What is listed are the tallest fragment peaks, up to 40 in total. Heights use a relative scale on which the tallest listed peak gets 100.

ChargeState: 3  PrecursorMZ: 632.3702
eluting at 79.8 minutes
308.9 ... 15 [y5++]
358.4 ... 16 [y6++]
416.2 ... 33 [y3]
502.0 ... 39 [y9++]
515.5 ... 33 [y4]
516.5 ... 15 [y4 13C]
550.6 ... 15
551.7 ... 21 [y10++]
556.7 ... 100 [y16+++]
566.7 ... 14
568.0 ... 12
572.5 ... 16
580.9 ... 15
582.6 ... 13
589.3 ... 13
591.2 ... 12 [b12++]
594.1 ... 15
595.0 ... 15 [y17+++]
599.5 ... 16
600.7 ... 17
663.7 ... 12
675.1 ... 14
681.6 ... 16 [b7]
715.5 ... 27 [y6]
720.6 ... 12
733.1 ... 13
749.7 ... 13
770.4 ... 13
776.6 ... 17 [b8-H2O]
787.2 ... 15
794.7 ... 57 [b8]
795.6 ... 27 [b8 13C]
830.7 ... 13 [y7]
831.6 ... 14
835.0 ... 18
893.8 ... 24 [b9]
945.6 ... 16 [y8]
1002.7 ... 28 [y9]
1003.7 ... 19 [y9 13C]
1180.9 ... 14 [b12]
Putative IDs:
1) LDGPKAVLVGDDVTVLKR (0.99)
Share of listed intensity explained: 67%
From protein: Cobalt-precorrin 5A hydrolase (cbiG, A0A8T5CAB2)
Location: 185-202
Residues whose order the peaks leave open: G3-V7, L16-R18

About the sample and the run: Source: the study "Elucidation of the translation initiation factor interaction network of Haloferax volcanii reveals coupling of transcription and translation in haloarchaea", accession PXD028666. The sample was obtained from Haloferax volcanii. Nickel-chelating Sepharose affinity eluates dialyzed, trypsin digested, C18 desalted; nanoLC on 50 cm C18 column, Orbitrap Velos Pro, data-dependent CID or HCD MS/MS; Proteome Discoverer SEQUEST search. Sample details: material: cytoplasmic extract, nickel affinity eluate; extract: His6-tag co-affinity isolation, tryptic digest. Proteins were subjected to digestion with trypsin. Acquisition: CID on LTQ Orbitrap Velos. Low-resolution MS/MS; allow 0.5 m/z on fragment masses.